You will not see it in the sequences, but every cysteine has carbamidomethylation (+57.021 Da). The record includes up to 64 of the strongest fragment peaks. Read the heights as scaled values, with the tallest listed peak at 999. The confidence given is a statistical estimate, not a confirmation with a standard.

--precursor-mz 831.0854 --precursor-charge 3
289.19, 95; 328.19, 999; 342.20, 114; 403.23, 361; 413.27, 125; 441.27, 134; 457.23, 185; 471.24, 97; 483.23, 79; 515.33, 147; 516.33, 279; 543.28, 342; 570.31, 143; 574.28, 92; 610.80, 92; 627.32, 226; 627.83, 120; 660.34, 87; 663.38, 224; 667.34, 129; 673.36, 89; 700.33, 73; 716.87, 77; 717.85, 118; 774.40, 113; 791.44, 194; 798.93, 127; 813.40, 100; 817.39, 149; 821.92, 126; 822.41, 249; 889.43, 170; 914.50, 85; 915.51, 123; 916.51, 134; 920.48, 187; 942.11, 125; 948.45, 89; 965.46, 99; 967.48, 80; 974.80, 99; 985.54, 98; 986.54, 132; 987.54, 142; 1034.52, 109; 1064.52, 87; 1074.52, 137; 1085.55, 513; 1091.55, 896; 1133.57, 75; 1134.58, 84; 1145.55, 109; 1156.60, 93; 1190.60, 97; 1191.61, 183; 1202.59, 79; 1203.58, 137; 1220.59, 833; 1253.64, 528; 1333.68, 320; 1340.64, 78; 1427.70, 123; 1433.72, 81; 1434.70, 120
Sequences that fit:
1. QFKMEMGLVSSPAPVSEVGSGPEK (good)
Modified residues: none
Calculated mass: 2490.2134 Da
Mass error: +8.4 ppm
Share of listed intensity explained: 29%
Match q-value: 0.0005
Source protein: PspA/IM30 family protein (MXAN_5703, Q1D0I2)
Taxon: Myxococcus xanthus
Peak labels: 574.28 -> y6, 673.36 -> y7 +V, 889.43 -> y9 +SE, 1085.55 -> y11 +PV, 543.28 -> y11(2+), 1156.60 -> y12 +A, 1253.64 -> y13 +P, 627.32 -> y13(2+), 1427.70 -> y15 +SS, 965.46 -> b8, 483.23 -> b8(2+), 1064.52 -> b9 +V, 1220.59 -> b11-H2O, 610.80 -> b11-H2O(2+)
Probable second peptide in the scan: LLDQGM(+15.99)AGDNIGALVR, 2+, precursor 829.93. Ions: 342.20 -> b3, 515.33 -> y5, 914.50 -> y9, 985.54 -> y10

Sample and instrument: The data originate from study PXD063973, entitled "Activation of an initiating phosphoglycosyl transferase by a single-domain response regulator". The biological material was derived from Myxococcus xanthus DK 1622. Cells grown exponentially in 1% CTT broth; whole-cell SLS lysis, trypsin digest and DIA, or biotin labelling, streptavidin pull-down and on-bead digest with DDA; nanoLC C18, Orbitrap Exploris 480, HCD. Sample details: strain: DK1622 background; material: cells. Cleaved with trypsin. Recorded with HCD fragmentation (instrument: Orbitrap Exploris 480).